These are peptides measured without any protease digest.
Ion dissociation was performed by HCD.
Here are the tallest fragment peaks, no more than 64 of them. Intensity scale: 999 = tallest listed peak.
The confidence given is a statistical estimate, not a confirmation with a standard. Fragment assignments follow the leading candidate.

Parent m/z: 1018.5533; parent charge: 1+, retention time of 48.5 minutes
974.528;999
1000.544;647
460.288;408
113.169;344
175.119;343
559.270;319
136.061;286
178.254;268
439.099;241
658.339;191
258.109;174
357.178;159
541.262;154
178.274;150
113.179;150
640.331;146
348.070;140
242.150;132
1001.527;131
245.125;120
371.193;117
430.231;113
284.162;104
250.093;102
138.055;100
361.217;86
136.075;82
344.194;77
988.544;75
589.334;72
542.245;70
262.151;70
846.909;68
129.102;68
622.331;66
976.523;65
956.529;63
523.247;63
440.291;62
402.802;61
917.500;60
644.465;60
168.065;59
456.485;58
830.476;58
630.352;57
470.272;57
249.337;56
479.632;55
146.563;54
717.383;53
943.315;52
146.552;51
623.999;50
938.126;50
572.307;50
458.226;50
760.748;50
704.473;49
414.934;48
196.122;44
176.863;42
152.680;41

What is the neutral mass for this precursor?
First m/z − 1.00728, then × 1: 1017.546 Da.

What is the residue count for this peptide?
Residues: 9.

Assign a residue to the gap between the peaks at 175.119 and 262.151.
The residue matching the gap of 87.032 is serine (S), residue mass 87.032.

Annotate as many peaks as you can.
175.119 y1 +R; 262.151 y2 +S; 361.217 y3 +V; 460.288 y4 +V; 589.334 y5 +E; 717.383 y6 +Q; 830.476 y7 +I; 917.500 y8 +S; 430.231 b4; 559.270 b5 +E; 658.339 b6 +V; 572.307 y5-NH3; 541.262 b5-H2O; 542.245 b5-NH3; 640.331 b6-H2O; 1000.544 prec-H2O; 1001.527 prec-NH3; 357.178 int QEV; 371.193 int IQE; 458.226 int SIQE

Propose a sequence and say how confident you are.
TSIQEVVSR
Assignment confidence: secure, 99%
Next best: n/a

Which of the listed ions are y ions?
y1, y2, y3, y4, y5, y6, y7 and y8.

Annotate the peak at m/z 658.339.
The m/z 658.339 peak is b6, meaning the first 6 residues (TSIQEV), charge 1+.

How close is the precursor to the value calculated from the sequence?
m/z calculated: 1018.5527. Resulting error: +0.5 ppm.